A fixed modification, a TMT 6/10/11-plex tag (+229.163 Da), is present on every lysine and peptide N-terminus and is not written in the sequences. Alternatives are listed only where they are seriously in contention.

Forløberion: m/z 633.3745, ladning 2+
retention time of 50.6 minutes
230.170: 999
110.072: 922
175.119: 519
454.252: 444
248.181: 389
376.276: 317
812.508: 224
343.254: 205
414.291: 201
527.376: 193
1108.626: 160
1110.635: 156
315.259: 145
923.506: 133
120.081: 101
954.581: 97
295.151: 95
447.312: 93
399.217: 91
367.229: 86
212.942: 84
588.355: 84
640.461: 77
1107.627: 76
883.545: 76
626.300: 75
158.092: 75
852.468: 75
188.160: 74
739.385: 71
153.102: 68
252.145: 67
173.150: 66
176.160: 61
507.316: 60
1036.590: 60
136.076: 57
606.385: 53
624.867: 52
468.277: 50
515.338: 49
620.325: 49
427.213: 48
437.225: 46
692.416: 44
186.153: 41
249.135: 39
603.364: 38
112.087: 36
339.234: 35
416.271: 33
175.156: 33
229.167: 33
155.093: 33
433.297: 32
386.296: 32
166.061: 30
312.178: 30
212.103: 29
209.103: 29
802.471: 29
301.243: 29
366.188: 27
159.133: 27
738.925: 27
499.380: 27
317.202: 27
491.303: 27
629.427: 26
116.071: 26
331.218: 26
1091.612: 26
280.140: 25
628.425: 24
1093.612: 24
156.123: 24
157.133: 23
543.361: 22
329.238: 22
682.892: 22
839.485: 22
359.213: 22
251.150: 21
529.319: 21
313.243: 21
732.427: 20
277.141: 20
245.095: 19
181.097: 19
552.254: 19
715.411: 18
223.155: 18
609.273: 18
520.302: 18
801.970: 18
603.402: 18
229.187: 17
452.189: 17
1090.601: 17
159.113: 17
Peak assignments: y1 +R = 175.12; y2 +H = 312.18; y4 +AA = 454.25; y6 +GD = 626.30; y7 +I = 739.39; y8 +L = 852.47; y9 +A = 923.51; b1 +L = 343.25; b2 +A = 414.29; b3 +L = 527.38; b4 +I = 640.46; b6 +GD = 812.51; b7 +A = 883.55; b8 +A = 954.58; y1-NH3 = 158.09; y2-NH3 = 295.15; y3-NH3 = 366.19; y4-NH3 = 437.23; y5-NH3 = 552.25; y6-NH3 = 609.27; a1 = 315.26; a2 = 386.30; a3 = 499.38; p-NH3++ = 624.87; int. AH = 209.10; int. AAH = 280.14; int. LIGD = 399.22; immonium H = 110.07; immonium R-NH3 = 112.09; whole tag = 230.17
Assignment: LALIGDAAHR
Certainty: almost certain, 99%
Modified residues: only the fixed ones
Formula: C53[13C]4H97N16[15N]O15
Mass error: -8.7 ppm
Matched intensity: 59%
Bonds covered: 8 of 9
Protein: Ubiquinone biosynthesis monooxygenase COQ6, mitochondrial (COQ6, F6W424)
Position in protein: 431-440
Organism: Equus caballus
Precursor neutral mass: 1264.734 Da
Stretches of unproven order: G5-D6

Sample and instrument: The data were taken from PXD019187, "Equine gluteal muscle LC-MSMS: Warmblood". Taxon: Equus caballus. Recorded for this sample: strain: Warmblood; material: gluteus medius muscle; mixed groups: myofibrillar myopathy and control horses in one TMT10 set; extract: RIPA buffer protein extract, tryptic peptides. Digestion of the proteins employed trypsin. Note that the instrument was Q Exactive HF.